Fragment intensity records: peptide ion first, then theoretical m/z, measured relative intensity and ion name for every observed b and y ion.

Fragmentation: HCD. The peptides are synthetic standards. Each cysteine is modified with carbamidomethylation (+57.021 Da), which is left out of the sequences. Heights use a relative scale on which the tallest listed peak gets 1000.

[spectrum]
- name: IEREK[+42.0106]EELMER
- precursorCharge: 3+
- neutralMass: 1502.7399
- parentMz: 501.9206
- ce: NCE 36
peak_mz & RelativeIntensity & Ion \\
175.119 & 500 & y1 \\
243.134 & 90 & b2 \\
274.647 & 30 & y4++ \\
304.162 & 220 & y2 \\
349.695 & 30 & b5++ \\
399.235 & 30 & b3 \\
414.217 & 30 & b6++ \\
435.202 & 560 & y3 \\
528.278 & 120 & b4 \\
548.286 & 540 & y4 \\
631.314 & 390 & y9++ \\
677.329 & 380 & y5 \\
695.835 & 1000 & y10++ \\
698.383 & 200 & b5 \\
806.371 & 200 & y6 \\
827.426 & 220 & b6 \\
956.468 & 220 & b7 \\

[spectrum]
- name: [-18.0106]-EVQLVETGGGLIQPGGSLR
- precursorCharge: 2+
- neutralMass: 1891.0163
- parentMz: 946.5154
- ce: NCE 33
peak_mz & RelativeIntensity & Ion \\
175.119 & 70 & y1 \\
211.108 & 50 & b2 \\
288.203 & 20 & y2 \\
339.166 & 1000 & b3 \\
432.257 & 20 & y4 \\
452.250 & 650 & b4 \\
489.278 & 30 & y5 \\
551.319 & 340 & b5 \\
586.331 & 730 & y6 \\
680.361 & 80 & b6 \\
714.389 & 270 & y7 \\
781.409 & 40 & b7 \\
827.473 & 170 & y8 \\
838.430 & 10 & b8 \\
895.452 & 20 & b9 \\
940.557 & 40 & y9 \\
952.473 & 30 & b10 \\
997.579 & 50 & y10 \\
1054.600 & 100 & y11 \\
1111.622 & 180 & y12 \\
1212.670 & 180 & y13 \\
1341.712 & 280 & y14 \\
1440.781 & 70 & y15 \\

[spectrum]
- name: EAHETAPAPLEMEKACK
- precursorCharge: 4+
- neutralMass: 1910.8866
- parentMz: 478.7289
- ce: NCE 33
peak_mz & RelativeIntensity & Ion \\
147.113 & 80 & y1 \\
284.622 & 20 & b5++ \\
307.143 & 140 & y2 \\
320.140 & 150 & b6++ \\
338.146 & 130 & b3 \\
368.667 & 70 & b7++ \\
369.184 & 190 & y9+++ \\
378.181 & 160 & y3 \\
383.683 & 30 & y6++ \\
425.214 & 100 & y11+++ \\
448.204 & 60 & y7++ \\
467.188 & 110 & b4 \\
504.746 & 160 & y8++ \\
506.276 & 150 & y4 \\
553.273 & 1000 & y9++ \\
568.236 & 200 & b5 \\
588.791 & 150 & y10++ \\
635.318 & 140 & y5 \\
637.318 & 70 & y11++ \\
639.273 & 500 & b6 \\
766.359 & 260 & y6 \\
807.363 & 30 & b8 \\
895.401 & 470 & y7 \\
1008.485 & 220 & y8 \\
1105.538 & 100 & y9 \\

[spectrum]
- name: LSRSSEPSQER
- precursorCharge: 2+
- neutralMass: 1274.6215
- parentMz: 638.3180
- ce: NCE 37
peak_mz & RelativeIntensity & Ion \\
175.119 & 820 & y1 \\
304.162 & 50 & y2 \\
357.224 & 260 & b3 \\
538.260 & 90 & y9++ \\
581.776 & 90 & y10++ \\
616.305 & 1000 & y5 \\
660.331 & 750 & b6 \\
832.380 & 270 & y7 \\
844.416 & 80 & b8 \\
919.412 & 400 & y8 \\
972.474 & 200 & b9 \\
1101.517 & 310 & b10 \\

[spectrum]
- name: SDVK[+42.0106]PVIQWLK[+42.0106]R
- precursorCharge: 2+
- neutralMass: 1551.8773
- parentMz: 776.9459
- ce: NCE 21
peak_mz & RelativeIntensity & Ion \\
175.119 & 40 & y1 \\
302.135 & 40 & b3 \\
345.224 & 40 & y2 \\
458.309 & 30 & y3 \\
472.240 & 540 & b4 \\
541.329 & 80 & y8++ \\
626.382 & 270 & y9++ \\
644.388 & 60 & y4 \\
668.361 & 40 & b6 \\
675.916 & 70 & y10++ \\
772.446 & 110 & y5 \\
781.445 & 60 & b7 \\
885.531 & 60 & y6 \\
909.504 & 40 & b8 \\
984.599 & 20 & y7 \\
1081.652 & 1000 & y8 \\
1095.583 & 20 & b9 \\
1208.667 & 20 & b10 \\
1251.757 & 30 & y9 \\
1378.773 & 30 & b11 \\

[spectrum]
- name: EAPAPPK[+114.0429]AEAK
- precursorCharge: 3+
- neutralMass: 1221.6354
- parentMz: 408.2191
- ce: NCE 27
peak_mz & RelativeIntensity & Ion \\
147.113 & 50 & y1 \\
201.087 & 50 & b2 \\
218.150 & 140 & y2 \\
298.140 & 10 & b3 \\
330.687 & 20 & y5++ \\
347.193 & 30 & y3 \\
369.177 & 20 & b4 \\
379.214 & 130 & y6++ \\
418.230 & 140 & y4 \\
427.740 & 1000 & y7++ \\
463.259 & 40 & y8++ \\
511.785 & 100 & y9++ \\
660.367 & 40 & y5 \\
757.420 & 160 & y6 \\
854.473 & 160 & y7 \\
925.510 & 20 & y8 \\

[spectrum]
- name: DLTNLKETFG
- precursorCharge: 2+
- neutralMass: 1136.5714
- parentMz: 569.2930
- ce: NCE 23
peak_mz & RelativeIntensity & Ion \\
223.108 & 810 & y2 \\
229.118 & 770 & b2 \\
324.155 & 80 & y3 \\
330.166 & 410 & b3 \\
343.198 & 20 & b6++ \\
407.719 & 10 & b7++ \\
444.209 & 110 & b4 \\
453.198 & 70 & y4 \\
455.237 & 560 & y8++ \\
458.243 & 170 & b8++ \\
511.779 & 40 & y9++ \\
531.777 & 210 & b9++ \\
557.293 & 370 & b5 \\
581.293 & 660 & y5 \\
685.388 & 30 & b6 \\
694.377 & 380 & y6 \\
808.420 & 640 & y7 \\
814.430 & 120 & b7 \\
909.468 & 1000 & y8 \\
915.478 & 970 & b8 \\
1062.547 & 20 & b9 \\

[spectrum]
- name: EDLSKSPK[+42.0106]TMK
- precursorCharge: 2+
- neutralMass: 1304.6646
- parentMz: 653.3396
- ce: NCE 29
peak_mz & RelativeIntensity & Ion \\
147.113 & 210 & y1 \\
245.077 & 460 & b2 \\
278.153 & 150 & y2 \\
358.161 & 160 & b3 \\
379.201 & 180 & y3 \\
431.247 & 110 & y7++ \\
445.193 & 120 & b4 \\
474.763 & 240 & y8++ \\
514.767 & 30 & b9++ \\
531.305 & 670 & y9++ \\
549.307 & 30 & y4 \\
573.288 & 50 & b5 \\
588.818 & 310 & y10++ \\
646.359 & 630 & y5 \\
660.320 & 130 & b6 \\
733.391 & 1000 & y6 \\
757.373 & 20 & b7 \\
861.486 & 400 & y7 \\
948.518 & 600 & y8 \\
1028.526 & 50 & b9 \\
1061.602 & 90 & y9 \\
1159.566 & 60 & b10 \\
1176.629 & 20 & y10 \\

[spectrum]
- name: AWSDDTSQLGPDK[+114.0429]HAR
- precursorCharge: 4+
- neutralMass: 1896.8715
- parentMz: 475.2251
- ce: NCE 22
peak_mz & RelativeIntensity & Ion \\
175.119 & 30 & y1 \\
258.124 & 330 & b2 \\
313.180 & 50 & y4++ \\
336.518 & 40 & y8+++ \\
379.204 & 80 & y9+++ \\
383.215 & 40 & y3 \\
408.214 & 100 & y10+++ \\
419.220 & 250 & y6++ \\
447.731 & 1000 & y7++ \\
504.273 & 920 & y8++ \\
518.582 & 40 & y13+++ \\
547.592 & 380 & y14+++ \\
568.302 & 290 & y9++ \\
575.210 & 80 & b5 \\
609.619 & 30 & y15+++ \\
611.818 & 300 & y10++ \\
662.342 & 140 & y11++ \\
676.257 & 100 & b6 \\
719.855 & 310 & y12++ \\
763.289 & 30 & b7 \\
777.369 & 90 & y13++ \\
837.433 & 40 & y6 \\
891.348 & 90 & b8 \\
894.454 & 30 & y7 \\

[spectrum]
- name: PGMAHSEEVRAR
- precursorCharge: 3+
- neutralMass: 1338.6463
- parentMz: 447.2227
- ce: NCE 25
peak_mz & RelativeIntensity & Ion \\
155.081 & 160 & b2 \\
175.119 & 40 & y1 \\
251.166 & 230 & y4++ \\
286.122 & 80 & b3 \\
315.688 & 30 & y5++ \\
357.159 & 40 & b4 \\
420.171 & 170 & b8++ \\
423.725 & 110 & y7++ \\
492.254 & 330 & y8++ \\
494.218 & 20 & b5 \\
527.773 & 380 & y9++ \\
583.275 & 30 & b11++ \\
593.293 & 380 & y10++ \\
621.804 & 1000 & y11++ \\
710.293 & 10 & b7 \\
839.335 & 70 & b8 \\

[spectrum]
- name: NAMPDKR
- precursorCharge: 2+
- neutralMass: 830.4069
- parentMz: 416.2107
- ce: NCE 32
peak_mz & RelativeIntensity & Ion \\
175.119 & 360 & y1 \\
186.087 & 440 & b2 \\
258.150 & 200 & y4++ \\
303.214 & 1000 & y2 \\
317.128 & 170 & b3 \\
323.671 & 60 & y5++ \\
418.241 & 30 & y3 \\
515.294 & 840 & y4 \\
646.334 & 350 & y5 \\
717.371 & 60 & y6 \\

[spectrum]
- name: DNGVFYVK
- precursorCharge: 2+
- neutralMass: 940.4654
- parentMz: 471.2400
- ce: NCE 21
peak_mz & RelativeIntensity & Ion \\
147.113 & 200 & y1 \\
230.077 & 320 & b2 \\
246.181 & 110 & y2 \\
287.099 & 150 & b3 \\
386.167 & 70 & b4 \\
409.245 & 170 & y3 \\
413.727 & 40 & y7++ \\
556.313 & 1000 & y4 \\
655.381 & 100 & y5 \\
712.403 & 710 & y6 \\